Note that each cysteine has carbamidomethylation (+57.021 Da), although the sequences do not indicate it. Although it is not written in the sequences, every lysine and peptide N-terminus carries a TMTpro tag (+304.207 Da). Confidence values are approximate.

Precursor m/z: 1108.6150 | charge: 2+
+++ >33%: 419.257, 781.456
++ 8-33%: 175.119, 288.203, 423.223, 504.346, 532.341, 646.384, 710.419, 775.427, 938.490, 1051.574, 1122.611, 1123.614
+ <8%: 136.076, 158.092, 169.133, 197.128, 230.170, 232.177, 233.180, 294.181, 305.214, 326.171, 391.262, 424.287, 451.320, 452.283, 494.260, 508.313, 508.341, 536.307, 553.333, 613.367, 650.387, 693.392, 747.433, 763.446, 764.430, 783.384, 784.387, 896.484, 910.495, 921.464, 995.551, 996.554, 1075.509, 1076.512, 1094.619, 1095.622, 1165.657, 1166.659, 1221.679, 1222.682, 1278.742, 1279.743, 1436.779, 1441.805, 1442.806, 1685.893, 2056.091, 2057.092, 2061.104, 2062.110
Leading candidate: NINEYLAVVDAPPVELR
P(correct): 0.99
PTMs: only the fixed ones | Calculated mass: 2215.2173 Da | Error: -0.8 ppm | Share of listed intensity explained: 83% | Source protein: FAD-dependent oxidoreductase domain-containing protein 1 (Foxred1, A6JYJ8) | Location: 138-154 | Observed mass: 2215.215 Da | Stretches of unproven order: P13-E15
Annotated peaks: 136.076 is Imm-Y, 158.092 is y1-NH3, 169.133 is internal PV-CO, 175.119 is y1, 197.128 is internal PV, 288.203 is y2, 294.181 is internal PPV, 305.214 is intact tag, 326.171 is internal PVE, 391.262 is a1, 419.257 is b1, 423.223 is internal PPVE, 504.346 is a2, 532.341 is b2, 536.307 is internal PPVEL, 613.367 is y5, 646.384 is b3, 693.392 is y6-NH3, 710.419 is y6, 747.433 is a4, 763.446 is y7-H2O, 764.430 is y7-NH3, 775.427 is b4, 781.456 is y7, 896.484 is y8, 910.495 is a5, 921.464 is b5-NH3, 938.490 is b5, 995.551 is y9, 996.554 is y9 iso1, 1051.574 is b6, 1094.619 is y10, 1095.622 is y10 iso1, 1122.611 is b7, 1123.614 is b7 iso1, 1165.657 is y11, 1166.659 is y11 iso1, 1221.679 is b8, 1222.682 is b8 iso1, 1278.742 is y12, 1279.743 is y12 iso1, 1441.805 is y13

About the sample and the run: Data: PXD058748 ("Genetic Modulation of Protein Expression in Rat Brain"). Organism of origin: Rattus norvegicus. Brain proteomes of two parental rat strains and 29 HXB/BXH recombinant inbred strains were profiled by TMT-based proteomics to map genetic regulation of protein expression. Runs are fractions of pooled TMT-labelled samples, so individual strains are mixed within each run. Experimental condition: material: whole brain. Proteins were proteolysed with trypsin. Acquisition details: instrument Orbitrap Fusion, fragmentation HCD.